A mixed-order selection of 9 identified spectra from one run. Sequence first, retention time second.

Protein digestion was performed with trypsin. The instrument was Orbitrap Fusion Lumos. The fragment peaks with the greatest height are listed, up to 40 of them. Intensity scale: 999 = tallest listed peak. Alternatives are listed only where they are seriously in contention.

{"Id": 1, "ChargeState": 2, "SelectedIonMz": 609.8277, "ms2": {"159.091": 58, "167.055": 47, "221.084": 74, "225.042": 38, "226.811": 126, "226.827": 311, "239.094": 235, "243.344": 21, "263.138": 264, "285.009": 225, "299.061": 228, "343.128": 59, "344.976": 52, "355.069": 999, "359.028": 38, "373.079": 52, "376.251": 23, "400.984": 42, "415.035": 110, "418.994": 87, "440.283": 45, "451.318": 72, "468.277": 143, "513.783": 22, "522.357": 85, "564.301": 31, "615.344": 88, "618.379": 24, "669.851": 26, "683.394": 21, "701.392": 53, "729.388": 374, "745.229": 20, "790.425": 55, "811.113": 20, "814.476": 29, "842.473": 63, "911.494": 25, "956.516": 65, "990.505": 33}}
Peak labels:
- y2, 263.14
- b1, 468.28
- b2, 615.34
- b3, 729.39
- b4, 842.47
- b5, 956.52
- a1, 440.28
- a3, 701.39
- a4, 814.48
Sequences that fit: {"(+304.21)-YFNINPF": 0.95}
RT: 89.2 min

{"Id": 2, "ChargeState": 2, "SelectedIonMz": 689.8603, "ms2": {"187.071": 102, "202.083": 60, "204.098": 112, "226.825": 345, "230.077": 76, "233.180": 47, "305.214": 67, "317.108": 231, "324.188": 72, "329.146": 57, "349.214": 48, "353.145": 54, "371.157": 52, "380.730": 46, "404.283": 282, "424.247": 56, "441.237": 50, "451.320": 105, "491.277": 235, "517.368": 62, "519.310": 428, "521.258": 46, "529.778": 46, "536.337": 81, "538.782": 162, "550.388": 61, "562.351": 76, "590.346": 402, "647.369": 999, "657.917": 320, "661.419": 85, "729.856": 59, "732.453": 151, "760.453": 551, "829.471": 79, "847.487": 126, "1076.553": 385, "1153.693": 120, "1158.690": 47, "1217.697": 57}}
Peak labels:
- y2, 204.10
- b1, 404.28
- b2, 519.31
- b3, 647.37
- b4, 760.45
- b5, 847.49
- b7, 1076.55
- y2-NH3, 187.07
- b5-H2O, 829.47
- a4, 732.45
- int SN, 202.08
- int ND, 230.08
- int SND, 317.11
- int NDV, 329.15
- tag ion, 305.21
Sequences that fit: {"(+304.21)-VDQLSNDVNA": 0.99}
RT: 55.7 min

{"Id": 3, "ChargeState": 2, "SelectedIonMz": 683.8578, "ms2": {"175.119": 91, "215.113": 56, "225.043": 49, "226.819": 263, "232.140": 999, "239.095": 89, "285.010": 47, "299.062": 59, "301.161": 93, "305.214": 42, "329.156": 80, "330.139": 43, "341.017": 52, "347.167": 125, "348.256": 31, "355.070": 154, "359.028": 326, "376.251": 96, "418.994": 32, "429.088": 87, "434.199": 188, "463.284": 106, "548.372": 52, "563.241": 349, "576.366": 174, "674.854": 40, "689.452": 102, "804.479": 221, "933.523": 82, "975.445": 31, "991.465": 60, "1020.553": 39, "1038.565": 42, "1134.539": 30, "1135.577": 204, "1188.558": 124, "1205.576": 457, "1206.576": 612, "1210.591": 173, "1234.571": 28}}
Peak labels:
- y1, 175.12
- y2, 232.14
- y3, 347.17
- y4, 434.20
- y5, 563.24
- y9, 991.47
- b1, 376.25
- b2, 463.28
- b3, 576.37
- b4, 689.45
- b5, 804.48
- b6, 933.52
- b7, 1020.55
- b8, 1135.58
- y2-NH3, 215.11
- y3-H2O, 329.16
- y3-NH3, 330.14
- a1, 348.26
- a3, 548.37
- prec-H2O 2+, 674.85
- tag ion, 305.21
Sequences that fit: {"(+304.21)-ASIIDESN(+0.98)GR": 0.99}
RT: 47.2 min

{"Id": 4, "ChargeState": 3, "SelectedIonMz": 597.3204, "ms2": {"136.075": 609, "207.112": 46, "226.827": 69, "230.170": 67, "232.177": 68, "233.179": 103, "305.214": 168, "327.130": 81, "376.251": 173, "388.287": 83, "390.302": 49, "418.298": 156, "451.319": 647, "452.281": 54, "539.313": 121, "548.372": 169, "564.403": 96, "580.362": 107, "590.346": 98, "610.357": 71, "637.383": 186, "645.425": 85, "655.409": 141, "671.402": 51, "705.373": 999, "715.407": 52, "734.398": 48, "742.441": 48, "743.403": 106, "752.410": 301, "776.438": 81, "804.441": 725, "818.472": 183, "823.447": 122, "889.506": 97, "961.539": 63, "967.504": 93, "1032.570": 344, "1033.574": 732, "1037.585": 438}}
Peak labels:
- y1, 451.32
- y2, 580.36
- y3, 637.38
- y4, 752.41
- y5, 823.45
- b1, 418.30
- b3, 590.35
- b4, 705.37
- b5, 804.44
- b6, 967.50
- y4-H2O, 734.40
- a1, 390.30
- Y immonium, 136.08
- tag ion, 305.21
Sequences that fit: {"(+304.21)-IGDDVYAN(+0.98)GEK(+304.21)": 0.99}
RT: 56.2 min

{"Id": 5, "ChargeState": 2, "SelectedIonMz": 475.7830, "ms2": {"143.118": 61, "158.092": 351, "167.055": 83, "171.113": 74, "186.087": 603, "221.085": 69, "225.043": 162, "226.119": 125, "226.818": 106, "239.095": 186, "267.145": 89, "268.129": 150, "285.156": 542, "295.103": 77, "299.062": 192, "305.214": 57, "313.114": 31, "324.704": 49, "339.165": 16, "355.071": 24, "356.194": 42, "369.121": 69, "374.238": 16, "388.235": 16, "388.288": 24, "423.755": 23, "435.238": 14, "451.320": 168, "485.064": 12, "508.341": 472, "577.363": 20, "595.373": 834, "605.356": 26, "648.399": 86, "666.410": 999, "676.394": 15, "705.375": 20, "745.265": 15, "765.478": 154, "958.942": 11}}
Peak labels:
- y1, 451.32
- y2, 508.34
- y3, 595.37
- y4, 666.41
- y5, 765.48
- b2, 186.09
- b3, 285.16
- b4, 356.19
- y3-H2O, 577.36
- y4-H2O, 648.40
- y4-H2O 2+, 324.70
- y5-H2O 2+, 374.24
- b3-H2O, 267.15
- b3-NH3, 268.13
- b4-NH3, 339.17
- a2, 158.09
- int AV-CO, 143.12
- int AV, 171.11
- tag ion, 305.21
Sequences that fit: {"NAVASGK(+304.21)": 0.99}
RT: 24.8 min

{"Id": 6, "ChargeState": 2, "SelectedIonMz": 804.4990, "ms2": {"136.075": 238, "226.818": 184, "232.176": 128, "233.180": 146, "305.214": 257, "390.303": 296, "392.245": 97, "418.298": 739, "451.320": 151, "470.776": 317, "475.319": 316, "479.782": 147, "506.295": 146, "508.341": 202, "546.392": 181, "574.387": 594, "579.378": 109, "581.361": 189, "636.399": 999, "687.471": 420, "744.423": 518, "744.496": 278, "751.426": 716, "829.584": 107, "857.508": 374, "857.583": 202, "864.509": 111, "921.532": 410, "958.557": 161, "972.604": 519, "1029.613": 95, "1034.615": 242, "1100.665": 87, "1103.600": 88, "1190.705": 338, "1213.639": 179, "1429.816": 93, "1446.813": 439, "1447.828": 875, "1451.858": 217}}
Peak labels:
- y1, 451.32
- y2, 508.34
- y3, 579.38
- y4, 636.40
- y5, 751.43
- y6, 864.51
- y7, 921.53
- y8, 1034.62
- y10, 1190.71
- b1, 418.30
- b2, 475.32
- b3, 574.39
- b4, 687.47
- b5, 744.50
- b6, 857.58
- b7, 972.60
- b9, 1100.67
- a1, 390.30
- a3, 546.39
- a6, 829.58
- tag ion, 305.21
Sequences that fit: {"(+304.21)-IGVLGLN(+0.98)GAGK(+304.21)": 0.99}
RT: 76.7 min

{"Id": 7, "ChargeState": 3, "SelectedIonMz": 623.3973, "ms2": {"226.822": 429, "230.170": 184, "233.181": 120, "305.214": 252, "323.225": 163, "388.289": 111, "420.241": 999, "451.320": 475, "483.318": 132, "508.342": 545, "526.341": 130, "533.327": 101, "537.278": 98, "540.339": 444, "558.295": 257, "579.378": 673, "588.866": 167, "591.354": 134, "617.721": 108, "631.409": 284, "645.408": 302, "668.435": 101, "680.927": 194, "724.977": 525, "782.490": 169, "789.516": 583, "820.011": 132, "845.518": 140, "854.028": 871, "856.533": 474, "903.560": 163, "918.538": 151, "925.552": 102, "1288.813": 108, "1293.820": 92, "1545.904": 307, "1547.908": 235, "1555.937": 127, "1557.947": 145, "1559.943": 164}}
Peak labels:
- y1, 451.32
- y2, 508.34
- y3, 579.38
- y5, 789.52
- y6, 903.56
- y7 2+, 668.44
- y8 2+, 724.98
- b1, 420.24
- b2, 533.33
- b3 2+, 483.32
- b4 2+, 540.34
- b5 2+, 588.87
- b6 2+, 645.41
- b7 2+, 680.93
- prec-NH3 3+, 617.72
- tag ion, 305.21
Sequences that fit: {"(+304.21)-N(+0.98)LK(+304.21)NPLAGK(+304.21)": 0.99}
RT: 62.4 min

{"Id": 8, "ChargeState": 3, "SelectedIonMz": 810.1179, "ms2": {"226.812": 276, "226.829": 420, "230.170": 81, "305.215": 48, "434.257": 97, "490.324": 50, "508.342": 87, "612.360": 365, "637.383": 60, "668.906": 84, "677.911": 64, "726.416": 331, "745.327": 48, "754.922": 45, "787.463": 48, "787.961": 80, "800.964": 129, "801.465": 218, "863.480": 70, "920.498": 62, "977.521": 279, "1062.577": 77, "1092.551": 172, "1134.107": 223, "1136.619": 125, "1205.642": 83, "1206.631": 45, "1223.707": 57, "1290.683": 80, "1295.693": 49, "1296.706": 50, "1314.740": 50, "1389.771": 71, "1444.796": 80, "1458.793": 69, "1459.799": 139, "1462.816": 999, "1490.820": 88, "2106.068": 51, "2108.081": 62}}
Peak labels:
- y2, 508.34
- y3, 637.38
- y5, 863.48
- y6, 920.50
- y7, 977.52
- y8, 1092.55
- y9, 1205.64
- b1, 434.26
- b3 2+, 490.32
- b5, 1223.71
- b5 2+, 612.36
- b6 2+, 668.91
- b7 2+, 726.42
- b8 2+, 754.92
- b8-H2O, 1490.82
- tag ion, 305.22
Sequences that fit: {"(+304.21)-ELK(+304.21)EDIN(+0.98)GGPEEK(+304.21)G": 0.99}
RT: 55.1 min

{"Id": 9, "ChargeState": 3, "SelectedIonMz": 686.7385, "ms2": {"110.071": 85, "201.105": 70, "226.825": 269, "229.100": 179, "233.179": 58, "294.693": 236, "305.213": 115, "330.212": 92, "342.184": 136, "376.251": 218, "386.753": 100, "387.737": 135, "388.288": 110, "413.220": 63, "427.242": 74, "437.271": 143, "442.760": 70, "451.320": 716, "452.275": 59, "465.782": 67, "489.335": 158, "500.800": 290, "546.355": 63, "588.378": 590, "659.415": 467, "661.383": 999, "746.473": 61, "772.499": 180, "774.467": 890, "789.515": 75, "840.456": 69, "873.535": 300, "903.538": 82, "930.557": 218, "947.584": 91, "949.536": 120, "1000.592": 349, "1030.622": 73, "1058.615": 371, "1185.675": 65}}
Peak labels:
- y1, 451.32
- y2, 588.38
- y2 2+, 294.69
- y3, 659.42
- y3 2+, 330.21
- y4, 772.50
- y4 2+, 386.75
- y5, 903.54
- y5 2+, 452.28
- y6, 1000.59
- y6 2+, 500.80
- y8, 1185.68
- b1, 376.25
- b2, 489.34
- b3, 546.36
- b4, 661.38
- b5, 774.47
- b6, 873.54
- b7, 930.56
- b8, 1058.62
- a5, 746.47
- a8, 1030.62
- int PM-CO, 201.11
- int PM, 229.10
- int PML, 342.18
- int PMLA, 413.22
- H immonium, 110.07
- tag ion, 305.21
Sequences that fit: {"(+304.21)-AIGDIVGQPMLAHK(+304.21)": 0.99}
RT: 72.6 min